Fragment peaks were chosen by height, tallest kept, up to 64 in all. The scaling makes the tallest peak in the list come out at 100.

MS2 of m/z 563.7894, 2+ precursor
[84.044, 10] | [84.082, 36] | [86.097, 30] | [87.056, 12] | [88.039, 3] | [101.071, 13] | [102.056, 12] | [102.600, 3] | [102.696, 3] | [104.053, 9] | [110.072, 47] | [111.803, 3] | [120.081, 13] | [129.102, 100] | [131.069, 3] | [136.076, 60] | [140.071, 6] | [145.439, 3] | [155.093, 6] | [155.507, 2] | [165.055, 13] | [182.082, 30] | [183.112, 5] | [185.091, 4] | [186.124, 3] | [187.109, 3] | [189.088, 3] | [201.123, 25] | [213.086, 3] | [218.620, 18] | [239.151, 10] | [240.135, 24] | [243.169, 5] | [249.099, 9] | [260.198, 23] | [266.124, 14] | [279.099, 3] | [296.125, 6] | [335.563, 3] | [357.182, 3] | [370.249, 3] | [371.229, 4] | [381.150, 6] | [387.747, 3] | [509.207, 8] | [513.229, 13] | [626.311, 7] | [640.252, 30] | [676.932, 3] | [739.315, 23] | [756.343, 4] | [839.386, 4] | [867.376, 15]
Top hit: HQDQMVQKI, 99%
Mods: none; Elemental formula: C47H79N15O15S; Theoretical neutral mass: 1125.5601 Da; Error: +3.7 ppm; Intensity explained: 41%; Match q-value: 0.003; From protein: Small subunit processome component 20 homolog (UTP20, O75691); Position in protein: 947-955
Peak labels: 260.20 = y2, 266.12 = b2, 381.15 = b3, 509.21 = b4, 640.25 = b5, 739.32 = b6, 867.38 = b7, 243.17 = y2-NH3, 371.23 = y3-NH3, 249.10 = b2-NH3, 839.39 = a7, 84.04 = immonium Q-NH3, 84.08 = immonium K-NH3, 86.10 = immonium L/I, 88.04 = immonium D, 101.07 = immonium Q, 104.05 = immonium M, 110.07 = immonium H

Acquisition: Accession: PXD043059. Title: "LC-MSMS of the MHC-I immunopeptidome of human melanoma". Taxonomy: Homo sapiens. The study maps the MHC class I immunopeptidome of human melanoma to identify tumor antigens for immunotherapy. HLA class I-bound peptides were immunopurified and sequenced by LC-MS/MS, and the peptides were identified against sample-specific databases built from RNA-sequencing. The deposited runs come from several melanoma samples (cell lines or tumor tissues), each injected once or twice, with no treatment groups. Sample details: extract: MHC class I immunoprecipitated peptides. The experiment did not involve protease digestion of the sample. The mass spectrometer used for acquisition was orbitrap.